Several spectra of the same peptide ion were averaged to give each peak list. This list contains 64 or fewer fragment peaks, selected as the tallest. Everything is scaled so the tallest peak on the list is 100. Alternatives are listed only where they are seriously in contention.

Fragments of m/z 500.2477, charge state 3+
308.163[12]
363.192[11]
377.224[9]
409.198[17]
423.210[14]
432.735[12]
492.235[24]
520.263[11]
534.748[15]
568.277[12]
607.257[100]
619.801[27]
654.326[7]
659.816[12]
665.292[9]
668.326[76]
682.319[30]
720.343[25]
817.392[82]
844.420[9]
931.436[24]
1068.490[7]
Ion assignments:
  308.163 int(GIH)
  363.192 y3
  409.198 y7++
  492.235 y4
  534.748 y9++
  568.277 b5
  607.257 y5
  619.801 y11++
  654.326 a6
  659.816 y12-NH3++
  665.292 b6-NH3
  668.326 y12++
  682.319 b6
  720.343 y6
  817.392 y7
  931.436 y8
  1068.490 y9
First choice: YPGIHNPLDETSR
Reliability: 0.99
Modified residues: none; Calculated monoisotopic mass: 1497.7212 Da; Intensity explained: 90%

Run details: Sample origin: Zea mays. Fragmentation was done with CID.